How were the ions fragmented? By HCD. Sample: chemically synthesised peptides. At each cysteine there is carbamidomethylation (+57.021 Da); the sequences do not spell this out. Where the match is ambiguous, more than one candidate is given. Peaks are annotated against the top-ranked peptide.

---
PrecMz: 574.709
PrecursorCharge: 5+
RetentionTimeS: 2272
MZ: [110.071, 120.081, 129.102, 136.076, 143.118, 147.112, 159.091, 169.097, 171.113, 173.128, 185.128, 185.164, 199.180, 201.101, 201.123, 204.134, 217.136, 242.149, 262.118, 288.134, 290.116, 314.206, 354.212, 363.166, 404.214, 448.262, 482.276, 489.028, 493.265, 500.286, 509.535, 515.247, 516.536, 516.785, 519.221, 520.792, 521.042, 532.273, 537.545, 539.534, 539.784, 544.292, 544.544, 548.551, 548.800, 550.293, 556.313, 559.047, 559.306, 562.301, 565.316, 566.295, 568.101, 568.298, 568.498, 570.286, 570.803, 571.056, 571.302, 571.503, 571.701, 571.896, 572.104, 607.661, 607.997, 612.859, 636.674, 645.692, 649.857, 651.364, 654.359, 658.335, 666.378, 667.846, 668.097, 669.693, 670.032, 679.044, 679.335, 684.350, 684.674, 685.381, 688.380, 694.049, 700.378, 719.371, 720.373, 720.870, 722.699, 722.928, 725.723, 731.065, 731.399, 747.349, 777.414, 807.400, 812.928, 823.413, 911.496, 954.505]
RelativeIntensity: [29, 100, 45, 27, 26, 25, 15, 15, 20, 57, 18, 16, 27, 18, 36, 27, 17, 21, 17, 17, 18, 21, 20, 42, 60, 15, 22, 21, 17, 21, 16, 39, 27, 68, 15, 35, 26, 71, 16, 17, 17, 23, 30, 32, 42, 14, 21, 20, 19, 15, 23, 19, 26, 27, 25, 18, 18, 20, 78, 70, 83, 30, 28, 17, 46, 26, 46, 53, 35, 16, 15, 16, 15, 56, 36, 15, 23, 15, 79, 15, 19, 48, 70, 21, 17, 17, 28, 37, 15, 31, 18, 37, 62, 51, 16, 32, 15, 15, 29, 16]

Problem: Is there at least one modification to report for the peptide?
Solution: Nope.

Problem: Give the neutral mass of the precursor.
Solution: Applying (m/z − 1.00728) × 5 yields 2868.509 Da.

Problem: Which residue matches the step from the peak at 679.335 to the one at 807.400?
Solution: With a residue mass of 128.059, glutamine (Q) matches the gap of 128.065.

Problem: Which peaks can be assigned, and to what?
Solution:
147.112,y1 +K
204.134,y2 +G
404.214,y4 +AE
532.273,y5 +Q
679.335,y6 +F
807.400,y7 +Q
823.413,y14(2+)
201.123,b2 +SI
354.212,b6(2+)
556.313,b10(2+)
612.859,b11(2+) +L
911.496,b16(2+)
607.997,b16(3+)
645.692,b17(3+) +L
688.380,b18(3+) +Q
731.065,b19(3+) +Q
129.102,y1-H2O
515.247,y5-NH3
173.128,a2
571.302,precursor-NH3(5+)
110.071,H immonium
120.081,F immonium
571.503,precursor-NH3(5+) iso1
571.701,precursor-NH3(5+) iso2
731.399,b19(3+) iso1

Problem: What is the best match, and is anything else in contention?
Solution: SIKHQLGLSFLPHPHELQQFQAEGK - 0.99

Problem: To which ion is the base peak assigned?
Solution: The identity of the m/z 120.081 peak is F immonium: the immonium ion of phenylalanine.

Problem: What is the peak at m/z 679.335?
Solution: The signal at m/z 679.335 corresponds to y6, namely the last 6 residues (FQAEGK), charge 1+.

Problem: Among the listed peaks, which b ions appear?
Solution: b2, b6, b10, b11, b16, b17, b18 and b19.

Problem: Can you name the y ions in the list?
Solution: y1, y2, y4, y5, y6, y7 and y14.